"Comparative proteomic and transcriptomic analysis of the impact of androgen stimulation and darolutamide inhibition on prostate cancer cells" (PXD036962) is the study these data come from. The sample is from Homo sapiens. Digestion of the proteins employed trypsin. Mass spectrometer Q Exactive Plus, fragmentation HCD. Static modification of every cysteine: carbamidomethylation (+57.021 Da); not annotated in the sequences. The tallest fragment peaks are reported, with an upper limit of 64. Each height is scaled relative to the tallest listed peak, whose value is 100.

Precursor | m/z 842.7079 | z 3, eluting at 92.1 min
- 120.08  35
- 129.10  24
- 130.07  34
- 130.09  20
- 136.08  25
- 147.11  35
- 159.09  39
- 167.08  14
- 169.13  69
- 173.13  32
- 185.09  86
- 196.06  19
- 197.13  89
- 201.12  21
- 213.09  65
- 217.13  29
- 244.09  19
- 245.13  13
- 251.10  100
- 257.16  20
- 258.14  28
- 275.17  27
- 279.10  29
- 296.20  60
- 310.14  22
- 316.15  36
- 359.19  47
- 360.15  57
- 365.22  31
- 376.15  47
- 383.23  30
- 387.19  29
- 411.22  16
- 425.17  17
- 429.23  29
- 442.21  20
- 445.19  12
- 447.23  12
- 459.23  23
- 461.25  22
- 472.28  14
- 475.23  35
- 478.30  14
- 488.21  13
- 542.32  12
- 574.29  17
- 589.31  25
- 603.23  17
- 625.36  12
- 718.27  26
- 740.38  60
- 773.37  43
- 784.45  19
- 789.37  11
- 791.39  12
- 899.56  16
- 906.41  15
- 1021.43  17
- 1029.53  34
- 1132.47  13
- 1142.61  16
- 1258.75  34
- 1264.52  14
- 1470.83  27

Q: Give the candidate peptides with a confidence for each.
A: {"DYPVVSIEDPFDQDDW(ox)GAWQK": 0.90}

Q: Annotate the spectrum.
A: 147.11 is y1, 275.17 is y2, 461.25 is y3, 589.31 is y5, 791.39 is y6, 906.41 is y7, 1021.43 is y8, 1264.52 is y10, 279.10 is b2, 376.15 is b3, 574.29 is b5, 129.10 is y1-H2O, 130.09 is y1-NH3, 257.16 is y2-H2O, 258.14 is y2-NH3, 445.19 is y7-NH3^2, 1132.47 is y9-NH3, 251.10 is a2, 296.20 is internal PVV, 360.15 is internal DPF, 383.23 is internal PVVS, 429.23 is internal VSIE, 488.21 is internal PFDQ, 625.36 is internal PVVSIE, 718.27 is internal PFDQDD, 120.08 is immonium F, 136.08 is immonium Y, 159.09 is immonium W

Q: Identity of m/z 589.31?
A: For m/z 589.31, the assignment is y5: the last 5 residues (GAWQK), charge 1+.

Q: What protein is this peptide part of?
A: Alpha-enolase (ENO1, P06733), residues 286 to 306.

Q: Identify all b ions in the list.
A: b2, b3 and b5.